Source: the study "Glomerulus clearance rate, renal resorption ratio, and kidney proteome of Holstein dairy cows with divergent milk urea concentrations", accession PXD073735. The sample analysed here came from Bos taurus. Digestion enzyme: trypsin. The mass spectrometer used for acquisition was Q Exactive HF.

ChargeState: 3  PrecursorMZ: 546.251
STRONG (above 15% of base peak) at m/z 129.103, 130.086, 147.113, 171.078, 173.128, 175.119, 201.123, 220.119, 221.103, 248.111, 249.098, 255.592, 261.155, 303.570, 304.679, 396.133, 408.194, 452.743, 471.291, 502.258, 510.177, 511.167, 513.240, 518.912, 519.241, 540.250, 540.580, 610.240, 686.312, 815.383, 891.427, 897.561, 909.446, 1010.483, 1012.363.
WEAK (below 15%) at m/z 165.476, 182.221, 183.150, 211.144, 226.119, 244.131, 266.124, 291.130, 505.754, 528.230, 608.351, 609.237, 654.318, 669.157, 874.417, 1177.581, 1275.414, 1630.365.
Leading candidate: QHM[+15.9949]DVTGEDHPLNK - 99%
Modified residues: oxidation on M3
Formula: C67H105N21O25S
Theoretical neutral mass: 1635.7311 Da
Explained intensity: 60%
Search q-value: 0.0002
Neutral mass: 1635.731 Da
Assignments: y1-H2O = 129.10, y1-NH3 = 130.09, y1 = 147.11, int. VT-CO = 173.13, int. PL-CO = 183.15, int. VT = 201.12, int. PL = 211.14, y2-NH3 = 244.13, b2-H2O = 248.11, b2-NH3 = 249.10, b4-H2O 2+ = 255.59, y2 = 261.16, b2 = 266.12, y5 2+ = 304.68, b3-NH3 = 396.13, y4 = 471.29, b4-H2O = 510.18, parent-H2O 3+ = 540.25, parent-NH3 3+ = 540.58, y5 = 608.35, y12-CH4SO 2+ = 654.32, y12 2+ = 686.31, y8-H2O = 891.43, y8 = 909.45, y9 = 1010.48, b9-NH3 = 1012.36